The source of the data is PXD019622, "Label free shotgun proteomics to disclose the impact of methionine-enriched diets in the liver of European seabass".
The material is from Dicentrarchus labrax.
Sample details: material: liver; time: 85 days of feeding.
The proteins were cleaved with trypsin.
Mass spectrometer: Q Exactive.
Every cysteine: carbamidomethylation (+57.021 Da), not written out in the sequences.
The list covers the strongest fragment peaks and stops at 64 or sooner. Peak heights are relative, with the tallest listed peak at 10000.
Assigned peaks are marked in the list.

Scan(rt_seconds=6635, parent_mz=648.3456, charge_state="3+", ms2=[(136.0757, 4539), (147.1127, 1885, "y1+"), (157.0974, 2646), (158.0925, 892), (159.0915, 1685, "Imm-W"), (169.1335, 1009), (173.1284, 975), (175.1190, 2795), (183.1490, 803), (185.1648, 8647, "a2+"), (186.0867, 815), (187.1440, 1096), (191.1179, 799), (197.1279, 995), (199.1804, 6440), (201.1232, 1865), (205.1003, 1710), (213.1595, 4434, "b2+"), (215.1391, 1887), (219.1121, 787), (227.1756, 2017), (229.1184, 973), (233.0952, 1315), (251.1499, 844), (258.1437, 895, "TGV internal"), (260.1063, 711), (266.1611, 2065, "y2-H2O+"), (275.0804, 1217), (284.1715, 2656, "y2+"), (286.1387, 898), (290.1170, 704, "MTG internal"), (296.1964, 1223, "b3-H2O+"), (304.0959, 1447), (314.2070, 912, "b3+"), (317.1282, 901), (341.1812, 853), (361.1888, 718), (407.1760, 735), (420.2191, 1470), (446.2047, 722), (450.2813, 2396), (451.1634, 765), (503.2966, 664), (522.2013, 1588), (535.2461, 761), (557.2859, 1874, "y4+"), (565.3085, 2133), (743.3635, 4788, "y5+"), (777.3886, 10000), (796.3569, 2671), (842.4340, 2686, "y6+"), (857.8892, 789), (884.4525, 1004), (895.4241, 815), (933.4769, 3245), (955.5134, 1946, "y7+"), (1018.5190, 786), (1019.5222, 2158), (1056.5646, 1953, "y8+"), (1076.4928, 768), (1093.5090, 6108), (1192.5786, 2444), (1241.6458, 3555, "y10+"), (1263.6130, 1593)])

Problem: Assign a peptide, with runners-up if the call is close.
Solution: VLTMTGVGQTLVWCIHK
Probability correct: 99%
Probably mixed in: ILDGMFAVCGVPDDKFR [z=3] - y1+ 175.1190, b2+ 227.1756, y3+ 450.2813, y4+ 565.3085, y6+ 777.3886, y8+ 933.4769, y9+ 1093.5090, y10+ 1192.5786, y11+ 1263.6130